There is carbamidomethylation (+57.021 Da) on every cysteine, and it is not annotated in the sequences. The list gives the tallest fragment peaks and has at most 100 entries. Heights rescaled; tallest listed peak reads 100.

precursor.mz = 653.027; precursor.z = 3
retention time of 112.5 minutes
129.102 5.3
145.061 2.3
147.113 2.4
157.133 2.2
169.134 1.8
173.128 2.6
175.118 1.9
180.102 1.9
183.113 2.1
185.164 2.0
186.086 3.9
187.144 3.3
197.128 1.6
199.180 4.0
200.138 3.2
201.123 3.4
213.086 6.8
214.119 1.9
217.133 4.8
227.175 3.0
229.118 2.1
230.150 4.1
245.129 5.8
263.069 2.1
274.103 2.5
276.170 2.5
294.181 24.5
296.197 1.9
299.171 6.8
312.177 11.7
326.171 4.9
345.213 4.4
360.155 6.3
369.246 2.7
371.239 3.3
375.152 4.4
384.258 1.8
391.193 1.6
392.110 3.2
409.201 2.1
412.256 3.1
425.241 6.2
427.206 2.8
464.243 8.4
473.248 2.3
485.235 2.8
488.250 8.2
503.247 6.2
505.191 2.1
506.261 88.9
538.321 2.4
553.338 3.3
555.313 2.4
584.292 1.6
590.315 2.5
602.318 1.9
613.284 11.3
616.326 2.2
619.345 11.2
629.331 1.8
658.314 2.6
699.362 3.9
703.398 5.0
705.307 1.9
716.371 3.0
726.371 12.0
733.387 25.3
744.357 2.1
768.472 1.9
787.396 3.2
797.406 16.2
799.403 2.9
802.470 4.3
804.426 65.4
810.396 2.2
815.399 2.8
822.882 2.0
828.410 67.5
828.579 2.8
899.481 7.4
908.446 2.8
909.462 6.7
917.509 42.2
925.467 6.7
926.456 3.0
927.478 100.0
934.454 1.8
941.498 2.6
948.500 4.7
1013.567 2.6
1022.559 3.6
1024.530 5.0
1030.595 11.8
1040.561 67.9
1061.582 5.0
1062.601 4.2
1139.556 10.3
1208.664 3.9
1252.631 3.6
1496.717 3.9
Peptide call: SGETKPVEVLLANIPDFK
P(correct): 0.99
PTMs: none | Elemental formula: C89H145N21O28 | Measured neutral mass: 1956.059 Da | Residues the ladder does not order: S1-G2, P6-V7, P15-D16
Marked peaks: 147.113: y1, 294.181: y2, 506.261: y4, 619.345: y5, 733.387: y6, 804.426: y7, 917.509: y8, 1030.595: y9, 145.061: b2, 274.103: b3, 375.152: b4, 503.247: b5, 699.362: b7, 828.410: b8, 927.478: b9, 464.243: b9(2+), 1040.561: b10, 129.102: y1-H2O, 276.170: y2-H2O, 391.193: y3-H2O, 488.250: y4-H2O, 602.318: y5-NH3, 787.396: y7-NH3, 1013.567: y9-NH3, 485.235: b5-H2O, 810.396: b8-H2O, 909.462: b9-H2O, 1022.559: b10-H2O, 899.481: a9, 169.134: PV-CO internal, 186.086: AN internal, 197.128: PV internal, 199.180: LL-CO internal, 201.123: VE-CO internal, 213.086: PD internal, 227.175: LL internal, 229.118: VE internal, 230.150: TK internal, 299.171: LAN internal, 326.171: PVE internal, 360.155: PDF internal, 412.256: LLAN internal, 425.241: PVEV internal, 538.321: PVEVL internal

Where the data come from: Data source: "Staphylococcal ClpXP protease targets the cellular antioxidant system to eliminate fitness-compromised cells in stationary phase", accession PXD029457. organism=Staphylococcus aureus. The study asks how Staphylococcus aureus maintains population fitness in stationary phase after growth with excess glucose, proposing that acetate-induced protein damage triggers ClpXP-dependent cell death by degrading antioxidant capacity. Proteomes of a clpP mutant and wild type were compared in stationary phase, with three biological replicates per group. Proteins were cut into peptides with trypsin. Measurements were performed with Orbitrap Fusion Lumos as the instrument.